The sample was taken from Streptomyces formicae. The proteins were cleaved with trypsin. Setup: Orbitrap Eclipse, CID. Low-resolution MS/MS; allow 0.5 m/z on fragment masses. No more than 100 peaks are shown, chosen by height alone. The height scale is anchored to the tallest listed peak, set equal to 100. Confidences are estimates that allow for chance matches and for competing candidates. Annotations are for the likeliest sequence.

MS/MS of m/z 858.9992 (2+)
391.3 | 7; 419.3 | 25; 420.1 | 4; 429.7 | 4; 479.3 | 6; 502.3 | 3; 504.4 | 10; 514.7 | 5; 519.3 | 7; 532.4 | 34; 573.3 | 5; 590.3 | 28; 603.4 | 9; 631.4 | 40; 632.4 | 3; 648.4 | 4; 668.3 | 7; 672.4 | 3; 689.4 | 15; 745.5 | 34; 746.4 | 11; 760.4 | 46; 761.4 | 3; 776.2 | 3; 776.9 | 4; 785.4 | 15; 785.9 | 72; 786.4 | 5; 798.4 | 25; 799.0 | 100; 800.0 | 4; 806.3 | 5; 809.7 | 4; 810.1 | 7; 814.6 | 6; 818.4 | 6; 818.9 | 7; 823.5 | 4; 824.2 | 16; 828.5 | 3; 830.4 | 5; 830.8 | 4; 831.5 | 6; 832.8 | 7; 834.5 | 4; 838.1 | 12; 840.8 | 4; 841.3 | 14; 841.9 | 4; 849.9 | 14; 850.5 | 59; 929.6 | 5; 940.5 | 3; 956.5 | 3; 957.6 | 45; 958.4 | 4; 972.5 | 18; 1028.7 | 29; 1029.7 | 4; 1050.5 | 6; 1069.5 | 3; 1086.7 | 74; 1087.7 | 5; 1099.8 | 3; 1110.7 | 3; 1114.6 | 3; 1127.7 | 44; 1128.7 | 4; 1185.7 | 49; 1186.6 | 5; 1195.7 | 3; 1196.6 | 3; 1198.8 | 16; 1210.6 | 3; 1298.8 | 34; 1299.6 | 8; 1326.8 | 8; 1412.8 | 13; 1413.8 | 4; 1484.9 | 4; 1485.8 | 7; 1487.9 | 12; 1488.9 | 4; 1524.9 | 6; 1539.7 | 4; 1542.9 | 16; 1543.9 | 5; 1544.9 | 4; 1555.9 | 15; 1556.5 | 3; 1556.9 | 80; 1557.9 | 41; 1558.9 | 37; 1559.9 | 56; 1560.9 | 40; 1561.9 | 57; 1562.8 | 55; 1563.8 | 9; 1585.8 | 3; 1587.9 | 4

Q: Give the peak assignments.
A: 519.3 = y4 | 590.3 = y5 +A | 689.4 = y6 +V | 760.4 = y7 +A | 972.5 = y9 +LV | 1086.7 = y10 +N | 1185.7 = y11 +V | 1298.8 = y12 +L | 419.3 = b1 +[TMTpro]-N | 532.4 = b2 +L | 631.4 = b3 +V | 745.5 = b4 +N | 957.6 = b6 +LV | 1028.7 = b7 +A | 1127.7 = b8 +V | 1198.8 = b9 +A | 1326.8 = b10 +Q | 1413.8 = b11 +S | 1542.9 = b12 +E | 502.3 = y4-NH3 | 573.3 = y5-NH3 | 672.4 = y6-NH3 | 1069.5 = y10-NH3 | 940.5 = b6-NH3 | 1110.7 = b8-NH3 | 1524.9 = b12-H2O | 504.4 = a2 | 603.4 = a3 | 849.9 = prec-H2O²⁺ | 632.4 = b3 13C | 746.4 = b4 13C | 761.4 = y7 13C | 958.4 = b6 13C | 1029.7 = b7 13C | 1087.7 = y10 13C | 1128.7 = b8 13C | 1186.6 = y11 13C | 1299.6 = y12 13C | 1543.9 = b12 13C

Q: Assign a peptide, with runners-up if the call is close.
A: [TMTpro]-NLVNLVAVAQSER (very high, 99%)

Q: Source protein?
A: Chaperone protein DnaK (KY5_6294c, A0A291QIA0), residues 677 to 689.

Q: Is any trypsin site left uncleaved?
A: There are none.

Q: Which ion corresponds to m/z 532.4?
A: The identity of the m/z 532.4 peak is b2: the first 2 residues (NL), charge 1+.